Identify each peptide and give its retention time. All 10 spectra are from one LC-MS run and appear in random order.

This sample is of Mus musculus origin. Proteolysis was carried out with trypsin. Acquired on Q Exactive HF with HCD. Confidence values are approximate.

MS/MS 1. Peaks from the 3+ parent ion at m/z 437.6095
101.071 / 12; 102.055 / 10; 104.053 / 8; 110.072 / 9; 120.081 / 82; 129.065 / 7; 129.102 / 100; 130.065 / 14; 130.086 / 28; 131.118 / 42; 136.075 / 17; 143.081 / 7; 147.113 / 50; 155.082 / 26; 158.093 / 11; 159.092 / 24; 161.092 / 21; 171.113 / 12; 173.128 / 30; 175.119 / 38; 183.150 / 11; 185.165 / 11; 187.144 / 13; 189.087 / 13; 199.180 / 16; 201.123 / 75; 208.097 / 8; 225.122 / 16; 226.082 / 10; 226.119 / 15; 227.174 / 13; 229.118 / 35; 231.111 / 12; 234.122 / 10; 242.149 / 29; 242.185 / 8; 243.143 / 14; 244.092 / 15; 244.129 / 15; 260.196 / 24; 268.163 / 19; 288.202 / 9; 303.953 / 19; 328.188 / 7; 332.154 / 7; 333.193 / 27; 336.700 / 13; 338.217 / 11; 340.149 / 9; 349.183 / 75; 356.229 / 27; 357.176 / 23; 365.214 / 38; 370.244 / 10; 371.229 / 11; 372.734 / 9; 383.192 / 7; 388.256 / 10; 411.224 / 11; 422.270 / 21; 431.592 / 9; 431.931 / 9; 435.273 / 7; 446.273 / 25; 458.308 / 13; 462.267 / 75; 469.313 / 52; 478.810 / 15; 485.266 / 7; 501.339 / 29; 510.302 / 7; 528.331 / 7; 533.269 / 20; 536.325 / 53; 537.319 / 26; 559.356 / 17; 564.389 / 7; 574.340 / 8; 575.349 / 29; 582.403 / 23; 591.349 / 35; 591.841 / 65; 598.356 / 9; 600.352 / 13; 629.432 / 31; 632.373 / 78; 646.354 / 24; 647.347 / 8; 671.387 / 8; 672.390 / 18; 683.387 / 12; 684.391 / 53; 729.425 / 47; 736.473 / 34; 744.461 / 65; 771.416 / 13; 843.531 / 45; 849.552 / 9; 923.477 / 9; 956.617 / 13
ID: NKLILPGLISSR (prob. 99%)
Peak assignments:
175.12	y1
349.18	y3
462.27	y4
575.35	y5
632.37	y6
729.43	y7
365.21	y7++
243.14	b2
356.23	b3
469.31	b4
582.40	b5
736.47	b7
849.55	b8
158.09	y1-NH3
332.15	y3-NH3
226.12	b2-NH3
338.22	b3-H2O
564.39	b5-H2O
431.93	p-NH3+++
268.16	internal-LPG
371.23	internal-GLIS
RT (min): 53.6

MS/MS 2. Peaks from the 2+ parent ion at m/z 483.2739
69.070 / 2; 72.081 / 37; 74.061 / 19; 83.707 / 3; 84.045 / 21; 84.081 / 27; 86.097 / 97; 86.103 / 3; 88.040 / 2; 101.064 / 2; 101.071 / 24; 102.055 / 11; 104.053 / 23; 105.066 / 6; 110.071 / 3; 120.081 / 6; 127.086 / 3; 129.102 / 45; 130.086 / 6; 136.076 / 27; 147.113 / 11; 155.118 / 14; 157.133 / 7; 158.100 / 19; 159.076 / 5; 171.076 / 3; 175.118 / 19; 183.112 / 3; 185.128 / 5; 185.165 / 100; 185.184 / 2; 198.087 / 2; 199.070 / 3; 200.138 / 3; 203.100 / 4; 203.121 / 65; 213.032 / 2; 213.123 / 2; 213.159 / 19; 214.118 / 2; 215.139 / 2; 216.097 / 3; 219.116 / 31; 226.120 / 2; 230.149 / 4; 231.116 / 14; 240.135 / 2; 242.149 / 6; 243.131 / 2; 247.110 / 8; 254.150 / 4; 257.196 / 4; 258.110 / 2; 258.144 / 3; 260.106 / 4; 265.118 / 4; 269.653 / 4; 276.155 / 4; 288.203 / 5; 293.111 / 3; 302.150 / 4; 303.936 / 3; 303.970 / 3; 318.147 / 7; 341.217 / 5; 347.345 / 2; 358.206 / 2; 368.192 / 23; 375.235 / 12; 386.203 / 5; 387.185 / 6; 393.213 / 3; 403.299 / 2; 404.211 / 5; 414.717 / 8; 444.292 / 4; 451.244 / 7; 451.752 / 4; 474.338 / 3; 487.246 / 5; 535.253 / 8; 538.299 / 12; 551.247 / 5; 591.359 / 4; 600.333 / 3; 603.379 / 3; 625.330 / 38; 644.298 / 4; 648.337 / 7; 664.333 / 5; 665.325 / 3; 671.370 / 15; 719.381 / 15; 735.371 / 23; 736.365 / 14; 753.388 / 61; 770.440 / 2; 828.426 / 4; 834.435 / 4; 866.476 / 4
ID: VIQSYSIR (prob. 99%)
Peak assignments:
175.12	y1
288.20	y2
375.24	y3
538.30	y4
269.65	y4++
625.33	y5
753.39	y6
866.48	y7
213.16	b2
341.22	b3
358.21	y3-NH3
735.37	y6-H2O
736.37	y6-NH3
368.19	y6-H2O++
185.17	a2
198.09	internal-QS-H2O
216.10	internal-QS
242.15	internal-IQ
72.08	Imm-V
84.05	Imm-Q-NH3
86.10	Imm-L/I
101.07	Imm-Q
136.08	Imm-Y
Another precursor seems to contribute: MVALM(ox)QEK [z=2] - y1 147.11, b2 231.12, y2 276.16, b3 302.15, y3 404.21, y4 551.25, y5 664.33, y7 834.44
RT (min): 30.8

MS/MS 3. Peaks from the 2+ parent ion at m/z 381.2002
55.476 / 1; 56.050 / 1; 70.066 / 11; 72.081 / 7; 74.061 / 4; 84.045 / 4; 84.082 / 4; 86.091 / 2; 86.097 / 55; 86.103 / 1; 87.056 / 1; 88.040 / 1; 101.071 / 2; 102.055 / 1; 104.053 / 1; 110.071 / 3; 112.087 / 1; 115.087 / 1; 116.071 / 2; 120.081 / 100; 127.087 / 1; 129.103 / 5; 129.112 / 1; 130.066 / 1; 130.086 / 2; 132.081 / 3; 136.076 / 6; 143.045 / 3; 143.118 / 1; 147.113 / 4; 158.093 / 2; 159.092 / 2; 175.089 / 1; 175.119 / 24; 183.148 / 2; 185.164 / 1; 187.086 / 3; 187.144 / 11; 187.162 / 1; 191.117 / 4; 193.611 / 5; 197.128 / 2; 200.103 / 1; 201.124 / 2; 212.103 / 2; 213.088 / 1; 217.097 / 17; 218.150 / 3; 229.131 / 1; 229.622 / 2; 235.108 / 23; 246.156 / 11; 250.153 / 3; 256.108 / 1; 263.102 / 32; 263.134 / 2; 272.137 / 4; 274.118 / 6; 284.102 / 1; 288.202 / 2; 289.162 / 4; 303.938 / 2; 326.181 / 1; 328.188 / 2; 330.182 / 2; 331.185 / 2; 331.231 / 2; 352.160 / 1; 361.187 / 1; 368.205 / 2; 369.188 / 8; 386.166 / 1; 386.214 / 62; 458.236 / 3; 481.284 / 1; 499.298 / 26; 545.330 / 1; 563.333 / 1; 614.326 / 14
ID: DFLPGGR (prob. 90%)
Peak assignments:
175.12	y1
289.16	y3
386.21	y4
193.61	y4++
499.30	y5
250.15	y5++
263.10	b2
158.09	y1-NH3
272.14	y3-NH3
368.21	y4-H2O
369.19	y4-NH3
88.04	a1
235.11	a2
212.10	internal-PGG
70.07	Imm-P
86.10	Imm-L/I
112.09	Imm-R-NH3
120.08	Imm-F
129.11	Imm-R
RT (min): 36.1

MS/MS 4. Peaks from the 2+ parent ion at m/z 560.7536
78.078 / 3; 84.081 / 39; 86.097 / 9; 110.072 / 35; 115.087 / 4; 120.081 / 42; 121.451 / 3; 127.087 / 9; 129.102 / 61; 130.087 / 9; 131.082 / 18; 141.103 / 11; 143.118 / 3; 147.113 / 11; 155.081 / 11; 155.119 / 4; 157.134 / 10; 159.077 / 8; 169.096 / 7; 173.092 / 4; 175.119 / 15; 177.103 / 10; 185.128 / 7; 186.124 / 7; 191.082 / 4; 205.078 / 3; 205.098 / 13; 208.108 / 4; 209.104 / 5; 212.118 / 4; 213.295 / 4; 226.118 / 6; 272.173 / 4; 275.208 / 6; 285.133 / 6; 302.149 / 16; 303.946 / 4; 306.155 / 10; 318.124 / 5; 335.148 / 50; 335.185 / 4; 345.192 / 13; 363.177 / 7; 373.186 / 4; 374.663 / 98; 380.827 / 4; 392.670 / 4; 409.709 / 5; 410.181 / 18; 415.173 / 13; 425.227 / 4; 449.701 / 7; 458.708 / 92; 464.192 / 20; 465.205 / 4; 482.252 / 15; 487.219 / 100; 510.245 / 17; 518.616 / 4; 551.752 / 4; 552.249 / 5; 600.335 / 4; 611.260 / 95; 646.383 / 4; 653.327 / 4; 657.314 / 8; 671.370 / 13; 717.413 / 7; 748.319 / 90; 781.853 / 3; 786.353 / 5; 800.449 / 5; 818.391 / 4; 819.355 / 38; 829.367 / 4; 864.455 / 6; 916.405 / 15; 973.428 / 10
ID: FGPAHFEC(cam)R (prob. 99%)
Peak assignments:
175.12	y1
335.15	y2
464.19	y3
611.26	y4
748.32	y5
374.66	y5++
819.36	y6
410.18	y6++
916.41	y7
458.71	y7++
973.43	y8
487.22	y8++
205.10	b2
302.15	b3
373.19	b4
510.25	b5
657.31	b6
786.35	b7
318.12	y2-NH3
449.70	y7-H2O++
177.10	a2
345.19	a4
482.25	a5
551.75	p-H2O++
127.09	internal-GP-CO
141.10	internal-PA-CO
155.08	internal-GP
169.10	internal-PA
209.10	internal-AH
226.12	internal-GPA
285.13	internal-HF
306.16	internal-PAH
363.18	internal-GPAH
110.07	Imm-H
120.08	Imm-F
RT (min): 26.8

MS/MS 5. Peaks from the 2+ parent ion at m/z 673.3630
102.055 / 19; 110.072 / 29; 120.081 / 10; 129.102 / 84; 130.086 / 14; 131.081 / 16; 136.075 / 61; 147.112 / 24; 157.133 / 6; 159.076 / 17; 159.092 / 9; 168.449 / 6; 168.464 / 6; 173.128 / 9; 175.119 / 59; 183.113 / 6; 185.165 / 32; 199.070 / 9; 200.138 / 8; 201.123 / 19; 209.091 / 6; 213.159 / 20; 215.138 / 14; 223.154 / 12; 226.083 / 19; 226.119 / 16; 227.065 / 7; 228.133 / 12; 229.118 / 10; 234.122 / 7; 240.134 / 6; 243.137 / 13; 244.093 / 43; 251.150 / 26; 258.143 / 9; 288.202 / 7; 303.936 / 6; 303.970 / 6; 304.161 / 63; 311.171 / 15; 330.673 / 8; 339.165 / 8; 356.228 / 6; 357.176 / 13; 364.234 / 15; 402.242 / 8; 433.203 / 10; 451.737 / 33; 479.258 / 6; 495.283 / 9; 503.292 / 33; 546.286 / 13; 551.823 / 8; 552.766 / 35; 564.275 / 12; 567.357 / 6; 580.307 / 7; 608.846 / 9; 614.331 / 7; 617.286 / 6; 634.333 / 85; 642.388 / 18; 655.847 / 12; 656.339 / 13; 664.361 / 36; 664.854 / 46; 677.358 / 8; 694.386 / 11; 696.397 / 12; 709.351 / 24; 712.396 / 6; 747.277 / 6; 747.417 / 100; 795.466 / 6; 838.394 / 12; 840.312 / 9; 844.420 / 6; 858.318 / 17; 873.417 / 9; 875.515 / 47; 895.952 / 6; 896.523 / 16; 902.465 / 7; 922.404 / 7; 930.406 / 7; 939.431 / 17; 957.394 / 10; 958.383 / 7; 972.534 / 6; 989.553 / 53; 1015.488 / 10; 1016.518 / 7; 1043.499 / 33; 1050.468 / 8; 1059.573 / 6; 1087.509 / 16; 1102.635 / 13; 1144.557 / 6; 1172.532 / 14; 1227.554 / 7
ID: ENLNKLMTNLR (prob. 90%)
Peak assignments:
175.12	y1
288.20	y2
402.24	y3
503.29	y4
634.33	y5
747.42	y6
875.52	y7
989.55	y8
495.28	y8++
1102.64	y9
551.82	y9++
608.85	y10++
244.09	b2
357.18	b3
712.40	b6
972.53	y8-NH3
226.08	b2-H2O
227.07	b2-NH3
339.17	b3-H2O
694.39	b6-H2O
102.06	a1
664.36	p-H2O++
664.85	p-NH3++
356.23	internal-LNK
Another precursor seems to contribute: ESHDSTSNVYTVELHIGK [z=3] - y1 147.11, y5 567.36, y7 795.47, b8 858.32, y8 896.52, b9 957.39
RT (min): 43.5

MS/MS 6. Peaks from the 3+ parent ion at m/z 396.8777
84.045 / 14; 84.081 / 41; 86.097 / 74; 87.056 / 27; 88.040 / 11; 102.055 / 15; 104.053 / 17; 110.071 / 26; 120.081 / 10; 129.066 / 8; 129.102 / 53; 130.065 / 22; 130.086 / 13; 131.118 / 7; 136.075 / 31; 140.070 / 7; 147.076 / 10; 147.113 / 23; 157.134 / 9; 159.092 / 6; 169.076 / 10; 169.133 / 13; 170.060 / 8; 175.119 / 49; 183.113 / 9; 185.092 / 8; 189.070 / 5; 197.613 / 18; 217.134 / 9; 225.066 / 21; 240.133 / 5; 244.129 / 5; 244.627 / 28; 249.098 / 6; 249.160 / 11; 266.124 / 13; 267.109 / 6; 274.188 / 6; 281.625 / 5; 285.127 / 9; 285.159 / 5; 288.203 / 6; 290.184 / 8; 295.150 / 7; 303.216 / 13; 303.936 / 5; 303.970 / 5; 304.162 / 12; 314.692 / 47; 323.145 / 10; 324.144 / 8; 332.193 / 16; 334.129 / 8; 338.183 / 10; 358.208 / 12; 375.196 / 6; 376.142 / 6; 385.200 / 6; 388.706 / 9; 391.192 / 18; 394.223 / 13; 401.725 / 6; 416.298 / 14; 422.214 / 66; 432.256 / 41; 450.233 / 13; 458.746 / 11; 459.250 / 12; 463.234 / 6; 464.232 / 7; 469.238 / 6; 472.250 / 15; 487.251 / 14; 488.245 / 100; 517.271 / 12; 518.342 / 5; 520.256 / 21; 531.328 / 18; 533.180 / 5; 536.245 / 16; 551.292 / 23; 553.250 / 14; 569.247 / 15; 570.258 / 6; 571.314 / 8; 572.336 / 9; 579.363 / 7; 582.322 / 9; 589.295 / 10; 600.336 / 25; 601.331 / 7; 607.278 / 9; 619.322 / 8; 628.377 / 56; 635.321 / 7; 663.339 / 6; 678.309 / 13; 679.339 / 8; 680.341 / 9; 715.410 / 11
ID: KDGVSITPSER (prob. 99%)
Peak assignments:
175.12	y1
304.16	y2
391.19	y3
488.25	y4
244.63	y4++
589.30	y5
295.15	y5++
244.13	b2
487.25	b5
600.34	b6
469.24	b5-H2O
582.32	b6-H2O
572.34	a6
84.05	Imm-E-H2O
84.08	Imm-K-NH3
86.10	Imm-L/I
88.04	Imm-D
102.06	Imm-E
RT (min): 18.5

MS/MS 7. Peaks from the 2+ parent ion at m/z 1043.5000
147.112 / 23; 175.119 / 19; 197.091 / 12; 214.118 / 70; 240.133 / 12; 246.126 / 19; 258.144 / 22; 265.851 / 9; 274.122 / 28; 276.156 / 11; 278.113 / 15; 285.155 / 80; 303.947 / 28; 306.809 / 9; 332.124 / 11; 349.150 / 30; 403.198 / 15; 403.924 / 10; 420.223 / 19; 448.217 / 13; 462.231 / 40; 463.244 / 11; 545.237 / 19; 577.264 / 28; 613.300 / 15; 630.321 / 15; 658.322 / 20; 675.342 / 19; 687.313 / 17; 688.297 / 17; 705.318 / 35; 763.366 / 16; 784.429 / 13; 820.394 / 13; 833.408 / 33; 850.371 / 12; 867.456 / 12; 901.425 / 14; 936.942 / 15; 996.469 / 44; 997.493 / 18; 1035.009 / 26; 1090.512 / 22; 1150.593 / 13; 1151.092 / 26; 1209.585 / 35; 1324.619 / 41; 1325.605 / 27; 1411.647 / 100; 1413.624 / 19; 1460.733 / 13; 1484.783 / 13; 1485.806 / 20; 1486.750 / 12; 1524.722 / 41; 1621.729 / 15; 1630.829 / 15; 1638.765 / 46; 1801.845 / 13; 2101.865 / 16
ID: VNAYNLSDNVYKQDWEK (prob. 99%)
Peak assignments:
147.11	y1
276.16	y2
462.23	y3
577.26	y4
705.32	y5
833.41	y6
996.47	y7
1209.59	y9
1324.62	y10
1411.65	y11
1524.72	y12
1638.77	y13
1801.85	y14
901.43	y14++
936.94	y15++
214.12	b2
285.16	b3
448.22	b4
675.34	b6
1090.51	b10
258.14	y2-H2O
687.31	y5-H2O
688.30	y5-NH3
1621.73	y13-NH3
197.09	b2-NH3
545.24	b5-NH3
658.32	b6-NH3
420.22	a4
278.11	internal-YN
349.15	internal-NAY
RT (min): 50.9

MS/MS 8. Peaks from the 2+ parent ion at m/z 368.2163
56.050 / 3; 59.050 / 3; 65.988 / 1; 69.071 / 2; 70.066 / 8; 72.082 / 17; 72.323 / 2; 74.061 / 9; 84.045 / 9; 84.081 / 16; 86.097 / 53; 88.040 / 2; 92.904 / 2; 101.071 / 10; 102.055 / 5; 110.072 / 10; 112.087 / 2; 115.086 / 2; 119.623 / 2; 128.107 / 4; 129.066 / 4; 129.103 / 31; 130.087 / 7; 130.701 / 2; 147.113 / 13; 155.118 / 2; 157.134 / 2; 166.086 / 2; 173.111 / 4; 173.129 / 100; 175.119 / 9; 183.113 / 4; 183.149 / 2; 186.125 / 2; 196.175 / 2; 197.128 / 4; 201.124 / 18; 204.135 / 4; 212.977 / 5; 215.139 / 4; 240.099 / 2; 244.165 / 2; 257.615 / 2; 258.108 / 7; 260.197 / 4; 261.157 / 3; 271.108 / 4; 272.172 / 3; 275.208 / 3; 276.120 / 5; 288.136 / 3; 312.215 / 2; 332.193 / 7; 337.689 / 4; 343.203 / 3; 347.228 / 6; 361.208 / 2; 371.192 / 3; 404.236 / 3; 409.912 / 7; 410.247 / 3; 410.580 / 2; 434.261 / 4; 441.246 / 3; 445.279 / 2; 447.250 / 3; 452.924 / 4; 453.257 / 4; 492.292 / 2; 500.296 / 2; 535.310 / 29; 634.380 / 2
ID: TVTSSLK (prob. 99%)
Peak assignments:
147.11	y1
260.20	y2
347.23	y3
434.26	y4
535.31	y5
634.38	y6
201.12	b2
129.10	y1-H2O
130.09	y1-NH3
183.11	b2-H2O
371.19	b4-H2O
74.06	a1
173.13	a2
258.11	internal-TSS-H2O
276.12	internal-TSS
72.08	Imm-V
84.08	Imm-K-NH3
86.10	Imm-L/I
RT (min): 14.5

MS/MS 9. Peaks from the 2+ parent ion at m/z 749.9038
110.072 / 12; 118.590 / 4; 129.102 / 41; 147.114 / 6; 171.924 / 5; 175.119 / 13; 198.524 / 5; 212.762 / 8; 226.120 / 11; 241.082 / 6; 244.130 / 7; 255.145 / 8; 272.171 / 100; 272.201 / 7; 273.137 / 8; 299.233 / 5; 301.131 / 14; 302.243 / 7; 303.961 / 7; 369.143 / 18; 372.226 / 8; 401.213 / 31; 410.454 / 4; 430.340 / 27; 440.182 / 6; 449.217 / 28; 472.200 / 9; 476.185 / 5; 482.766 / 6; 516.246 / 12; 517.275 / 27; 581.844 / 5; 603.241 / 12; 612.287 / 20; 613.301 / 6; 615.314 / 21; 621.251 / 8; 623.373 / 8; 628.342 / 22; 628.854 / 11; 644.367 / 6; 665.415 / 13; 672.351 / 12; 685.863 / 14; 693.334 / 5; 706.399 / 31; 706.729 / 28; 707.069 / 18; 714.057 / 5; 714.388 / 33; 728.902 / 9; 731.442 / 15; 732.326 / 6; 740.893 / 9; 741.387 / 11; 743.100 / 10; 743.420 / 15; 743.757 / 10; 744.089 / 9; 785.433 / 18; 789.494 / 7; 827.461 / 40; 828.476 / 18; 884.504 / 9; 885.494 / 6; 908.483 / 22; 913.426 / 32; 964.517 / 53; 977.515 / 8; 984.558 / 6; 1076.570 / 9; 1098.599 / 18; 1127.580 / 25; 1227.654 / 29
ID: KDKYHLVVDEPR (prob. 99%)
Peak assignments:
175.12	y1
272.17	y2
401.21	y3
516.25	y4
615.31	y5
714.39	y6
827.46	y7
964.52	y8
482.77	y8++
1127.58	y9
628.34	y10++
685.86	y11++
244.13	b2
372.23	b3
672.35	b5
785.43	b6
884.50	b7
1098.60	b9
1227.65	b10
255.15	y2-NH3
226.12	b2-H2O
517.28	b4-H2O
740.89	p-H2O++
741.39	p-NH3++
273.14	internal-YH-CO
301.13	internal-YH
110.07	Imm-H
RT (min): 21.4

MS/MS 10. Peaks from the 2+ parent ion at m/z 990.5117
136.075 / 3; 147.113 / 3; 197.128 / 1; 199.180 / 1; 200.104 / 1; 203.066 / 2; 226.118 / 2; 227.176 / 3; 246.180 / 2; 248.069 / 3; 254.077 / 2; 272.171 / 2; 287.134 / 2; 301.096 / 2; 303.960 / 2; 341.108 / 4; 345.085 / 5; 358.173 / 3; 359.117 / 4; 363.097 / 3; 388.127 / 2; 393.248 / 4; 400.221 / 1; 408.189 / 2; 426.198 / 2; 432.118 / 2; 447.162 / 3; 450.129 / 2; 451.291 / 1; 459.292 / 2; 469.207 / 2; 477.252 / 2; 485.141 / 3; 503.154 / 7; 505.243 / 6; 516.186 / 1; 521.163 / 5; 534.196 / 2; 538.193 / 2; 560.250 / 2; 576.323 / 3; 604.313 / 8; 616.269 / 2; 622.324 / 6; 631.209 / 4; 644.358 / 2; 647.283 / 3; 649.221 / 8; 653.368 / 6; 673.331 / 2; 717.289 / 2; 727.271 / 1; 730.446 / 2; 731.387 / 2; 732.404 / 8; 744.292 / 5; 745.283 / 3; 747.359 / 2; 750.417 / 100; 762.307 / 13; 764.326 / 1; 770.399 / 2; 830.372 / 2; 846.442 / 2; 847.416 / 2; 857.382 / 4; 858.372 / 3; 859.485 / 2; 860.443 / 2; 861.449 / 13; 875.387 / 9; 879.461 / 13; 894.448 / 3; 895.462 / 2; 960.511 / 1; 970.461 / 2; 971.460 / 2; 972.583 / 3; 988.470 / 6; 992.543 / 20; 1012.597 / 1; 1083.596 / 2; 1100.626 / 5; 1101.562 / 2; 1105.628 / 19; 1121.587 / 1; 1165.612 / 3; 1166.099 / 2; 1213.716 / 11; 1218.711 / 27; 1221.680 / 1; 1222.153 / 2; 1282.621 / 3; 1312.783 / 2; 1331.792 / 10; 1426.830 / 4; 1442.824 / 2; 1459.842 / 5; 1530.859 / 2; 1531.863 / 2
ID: DSC(cam)SAQILILEPPYFVK (prob. 99%)
Peak assignments:
147.11	y1
246.18	y2
393.25	y3
653.37	y5
750.42	y6
879.46	y7
992.54	y8
1105.63	y9
1218.71	y10
1331.79	y11
1459.84	y12
203.07	b2
363.10	b3
450.13	b4
521.16	b5
649.22	b6
762.31	b7
875.39	b8
988.47	b9
1101.56	b10
861.45	y7-H2O
1442.82	y12-NH3
345.09	b3-H2O
432.12	b4-H2O
503.15	b5-H2O
631.21	b6-H2O
744.29	b7-H2O
745.28	b7-NH3
857.38	b8-H2O
858.37	b8-NH3
970.46	b9-H2O
971.46	b9-NH3
199.18	internal-IL-CO
200.10	internal-AQ
227.18	internal-IL
248.07	internal-SC(cam)
287.13	internal-SAQ
358.17	internal-PPY
400.22	internal-SAQI
408.19	internal-PYF
447.16	internal-C(cam)SAQ
505.24	internal-PPYF
604.31	internal-PPYFV
136.08	Imm-Y
RT (min): 84.3